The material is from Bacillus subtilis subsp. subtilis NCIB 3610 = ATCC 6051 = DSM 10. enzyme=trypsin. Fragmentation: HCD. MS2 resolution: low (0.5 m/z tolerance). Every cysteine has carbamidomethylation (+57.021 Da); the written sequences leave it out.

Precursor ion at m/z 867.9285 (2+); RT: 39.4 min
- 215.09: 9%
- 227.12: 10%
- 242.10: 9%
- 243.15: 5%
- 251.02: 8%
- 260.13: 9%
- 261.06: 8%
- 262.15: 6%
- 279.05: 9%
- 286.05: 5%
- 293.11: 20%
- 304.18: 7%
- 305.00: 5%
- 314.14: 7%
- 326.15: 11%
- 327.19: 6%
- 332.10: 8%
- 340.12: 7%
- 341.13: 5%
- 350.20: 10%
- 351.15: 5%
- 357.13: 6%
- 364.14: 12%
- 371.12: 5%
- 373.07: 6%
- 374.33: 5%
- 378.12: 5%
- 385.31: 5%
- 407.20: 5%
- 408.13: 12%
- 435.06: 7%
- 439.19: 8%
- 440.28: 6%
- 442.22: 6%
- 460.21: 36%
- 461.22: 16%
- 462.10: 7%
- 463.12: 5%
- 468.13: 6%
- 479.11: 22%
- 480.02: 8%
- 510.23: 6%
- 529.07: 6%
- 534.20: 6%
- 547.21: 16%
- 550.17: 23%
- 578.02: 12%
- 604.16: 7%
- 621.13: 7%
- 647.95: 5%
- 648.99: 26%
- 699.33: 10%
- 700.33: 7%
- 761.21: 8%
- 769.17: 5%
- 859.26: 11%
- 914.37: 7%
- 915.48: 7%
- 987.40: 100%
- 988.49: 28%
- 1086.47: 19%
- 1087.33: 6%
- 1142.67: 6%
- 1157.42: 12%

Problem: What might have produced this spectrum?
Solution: {"VDYEAAVPEITSPTDK": "firm, 99%"}

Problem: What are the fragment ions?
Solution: 215.09 [b2], 350.20 [a3], 378.12 [b3], 442.22 [y4-H2O], 460.21 [y4], 479.11 [a4], 547.21 [y5], 550.17 [a5], 578.02 [b5], 621.13 [a6], 648.99 [b6], 761.21 [y7], 987.40 [y9], 988.49 [y9 isotope], 1086.47 [y10], 1157.42 [y11]

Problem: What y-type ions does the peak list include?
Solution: y4, y5, y7, y9, y10 and y11.

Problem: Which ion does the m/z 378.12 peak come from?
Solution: m/z 378.12: b3, the first 3 residues (VDY), charge 1+.